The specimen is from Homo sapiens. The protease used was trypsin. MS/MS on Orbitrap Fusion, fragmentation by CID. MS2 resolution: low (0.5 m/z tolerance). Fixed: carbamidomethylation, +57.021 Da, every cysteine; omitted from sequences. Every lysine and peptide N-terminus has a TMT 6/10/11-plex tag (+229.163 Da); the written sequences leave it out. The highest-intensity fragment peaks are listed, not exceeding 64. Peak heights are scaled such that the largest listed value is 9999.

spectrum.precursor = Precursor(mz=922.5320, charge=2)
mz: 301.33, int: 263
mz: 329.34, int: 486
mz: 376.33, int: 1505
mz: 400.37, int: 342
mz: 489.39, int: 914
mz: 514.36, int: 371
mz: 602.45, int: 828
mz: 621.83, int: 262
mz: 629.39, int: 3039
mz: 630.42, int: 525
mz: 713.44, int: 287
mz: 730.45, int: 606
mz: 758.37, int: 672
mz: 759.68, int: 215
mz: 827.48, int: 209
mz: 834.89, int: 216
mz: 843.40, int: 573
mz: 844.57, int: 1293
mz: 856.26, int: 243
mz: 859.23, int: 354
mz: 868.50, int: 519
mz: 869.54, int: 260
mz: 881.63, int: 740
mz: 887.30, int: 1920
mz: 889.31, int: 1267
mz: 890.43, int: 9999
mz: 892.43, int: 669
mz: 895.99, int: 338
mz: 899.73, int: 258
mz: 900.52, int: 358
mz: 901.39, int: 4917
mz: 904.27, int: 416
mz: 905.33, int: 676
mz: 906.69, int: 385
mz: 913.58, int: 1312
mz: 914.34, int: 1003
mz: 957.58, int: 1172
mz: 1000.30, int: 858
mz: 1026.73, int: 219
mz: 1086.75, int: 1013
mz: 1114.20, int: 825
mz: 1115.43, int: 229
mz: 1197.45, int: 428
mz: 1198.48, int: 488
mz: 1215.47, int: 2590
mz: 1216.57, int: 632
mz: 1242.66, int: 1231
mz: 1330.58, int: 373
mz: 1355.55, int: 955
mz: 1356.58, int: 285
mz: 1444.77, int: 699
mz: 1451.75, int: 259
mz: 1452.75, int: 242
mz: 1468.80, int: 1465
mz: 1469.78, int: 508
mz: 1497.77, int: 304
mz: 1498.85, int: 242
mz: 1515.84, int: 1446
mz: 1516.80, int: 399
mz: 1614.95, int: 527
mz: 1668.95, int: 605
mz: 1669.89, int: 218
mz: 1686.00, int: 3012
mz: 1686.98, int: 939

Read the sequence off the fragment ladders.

Precursor at m/z 922.5320 and 2+, hence neutral mass 1843.049 Da.

The y ladder begins at 19.018 (water plus a proton) and is read from the C-terminus:
y1 376.33: +357.31 = K(+229.16)
y2 489.39: +113.06 = L/I
y3 602.45: +113.06 = L/I
y5 844.57: +242.12 = a mass that would fit E + L/I, or N + Q
y6 957.58: +113.01 = L/I
y7 1086.75: +129.17 = E
y ion 1444.77: +358.02 = a gap, left open
y ion 1515.84: +71.07 = A
The whole peptide (MH+) lies 328.22 above the last y ion, matching V with the terminal +229.16

In the b series, reading runs from the N-terminus and begins at a proton (1.007):
b1 329.34: +328.33 = V with the terminal +229.16
b2 400.37: +71.03 = A
b3 514.36: +113.99 = N
b4 629.39: +115.03 = D
b5 758.37: +128.98 = E
b6 887.30: +128.93 = E
b ion 1242.66: +355.36 = a gap, left open
b ion 1355.55: +112.89 = L/I
b ion 1468.80: +113.25 = L/I
From the last b ion to the whole peptide (MH+, less water): 357.25 = K(+229.16)

These steps get as far as VANDEEL(242.12 Da)LLK, leaving the gaps open. Read L as L or I.

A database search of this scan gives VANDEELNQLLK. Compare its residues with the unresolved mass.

NQ weighs 242.102, for the gap of 242.12.
Total: 1843.046 Da calculated, 1843.049 Da from the precursor.

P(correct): 0.99
Peaks accounted for: 376.33 y1; 489.39 y2; 602.45 y3; 844.57 y5; 957.58 y6; 1086.75 y7; 1444.77 y10; 1515.84 y11; 329.34 b1; 400.37 b2; 514.36 b3; 629.39 b4; 758.37 b5; 887.30 b6; 1242.66 b9; 1355.55 b10; 1468.80 b11; 713.44 y4-17; 827.48 y5-17; 1497.77 y11-18; 1451.75 b11-17; 301.33 a1; 913.58 prec-18^2; 630.42 b4 isotope; 1356.58 b10 isotope; 1452.75 b11-17 isotope; 1469.78 b11 isotope; 1516.80 y11 isotope